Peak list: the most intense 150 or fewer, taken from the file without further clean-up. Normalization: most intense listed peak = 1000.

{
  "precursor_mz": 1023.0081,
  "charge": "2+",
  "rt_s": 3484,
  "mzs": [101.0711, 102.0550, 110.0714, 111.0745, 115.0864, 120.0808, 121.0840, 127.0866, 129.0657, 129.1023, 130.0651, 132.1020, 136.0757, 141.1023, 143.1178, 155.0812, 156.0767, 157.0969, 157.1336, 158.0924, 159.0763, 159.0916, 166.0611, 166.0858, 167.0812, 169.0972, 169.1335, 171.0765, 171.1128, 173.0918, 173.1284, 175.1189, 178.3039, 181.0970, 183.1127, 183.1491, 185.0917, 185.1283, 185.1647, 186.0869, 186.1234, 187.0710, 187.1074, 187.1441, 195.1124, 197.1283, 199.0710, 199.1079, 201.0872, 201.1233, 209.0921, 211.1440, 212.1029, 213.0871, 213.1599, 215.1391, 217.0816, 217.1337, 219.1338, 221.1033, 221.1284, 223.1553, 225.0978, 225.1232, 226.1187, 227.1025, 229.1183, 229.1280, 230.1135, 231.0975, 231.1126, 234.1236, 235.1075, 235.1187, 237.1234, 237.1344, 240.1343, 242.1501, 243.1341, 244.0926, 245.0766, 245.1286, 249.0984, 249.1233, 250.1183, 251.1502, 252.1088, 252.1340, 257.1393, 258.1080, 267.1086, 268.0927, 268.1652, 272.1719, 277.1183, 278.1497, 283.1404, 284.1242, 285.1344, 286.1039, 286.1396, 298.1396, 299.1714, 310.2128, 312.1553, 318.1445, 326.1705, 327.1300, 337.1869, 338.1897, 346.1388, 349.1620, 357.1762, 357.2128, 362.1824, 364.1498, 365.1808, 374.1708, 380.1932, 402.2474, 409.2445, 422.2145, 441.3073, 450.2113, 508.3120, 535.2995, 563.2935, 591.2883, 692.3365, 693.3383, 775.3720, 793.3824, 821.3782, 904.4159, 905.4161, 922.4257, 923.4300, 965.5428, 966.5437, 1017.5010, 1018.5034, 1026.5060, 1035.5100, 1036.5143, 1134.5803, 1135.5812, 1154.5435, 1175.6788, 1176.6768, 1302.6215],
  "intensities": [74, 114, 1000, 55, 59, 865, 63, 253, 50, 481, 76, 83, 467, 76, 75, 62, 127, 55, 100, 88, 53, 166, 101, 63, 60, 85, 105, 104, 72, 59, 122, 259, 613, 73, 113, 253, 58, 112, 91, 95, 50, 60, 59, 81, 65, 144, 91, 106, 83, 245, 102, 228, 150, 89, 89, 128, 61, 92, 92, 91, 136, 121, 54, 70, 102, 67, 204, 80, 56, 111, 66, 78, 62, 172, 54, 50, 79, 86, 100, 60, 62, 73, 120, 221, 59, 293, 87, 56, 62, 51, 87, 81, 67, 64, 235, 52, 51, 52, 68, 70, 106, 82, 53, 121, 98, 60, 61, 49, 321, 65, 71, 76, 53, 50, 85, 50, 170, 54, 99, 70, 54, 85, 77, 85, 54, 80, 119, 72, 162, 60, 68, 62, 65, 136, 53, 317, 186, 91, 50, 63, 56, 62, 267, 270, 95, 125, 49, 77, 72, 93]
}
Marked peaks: y1 at 132.10, y2 at 219.13, b2 at 199.11, b4 at 450.21, b5 at 563.29, b6 at 692.34, b7 at 793.38, b8 at 922.43, b9 at 1035.51, b10 at 1134.58, y2-H2O at 201.12, b2-H2O at 181.10, b7-H2O at 775.37, b8-H2O at 904.42, b9-H2O at 1017.50, a2 at 171.11, a4 at 422.21, a5 at 535.30, internal-FES-H2O at 346.14, internal-PNH at 349.16, internal-HLE-H2O at 362.18, internal-FES at 364.15, internal-HLE at 380.19, internal-PNHLE at 591.29, imm. E at 102.06, imm. H at 110.07, imm. F at 120.08, imm. H isotope at 111.07, imm. F isotope at 121.08, b6 isotope at 693.34, b8-H2O isotope at 905.42, b8 isotope at 923.43, b9-H2O isotope at 1018.50, b9 isotope at 1036.51, b10 isotope at 1135.58
Assignment: TPNHLETELVLDSTFESL
Confidence: 0.99
Close rivals: none found
PTMs: none
Molecular formula: C90H141N21O33
Theoretical neutral mass: 2044.0001 Da
Precursor mass error: +0.8 ppm
Matched intensity: 31%
Bond coverage: 10 of 17
Observed mass: 2044.002 Da
Order taken from the database: T1-P2, N3-H4, L11-E16

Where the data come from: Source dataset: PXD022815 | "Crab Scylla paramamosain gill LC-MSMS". The sample is from Scylla paramamosain. Proteins were subjected to digestion with trypsin. Data were collected with HCD fragmentation on Orbitrap Fusion Lumos.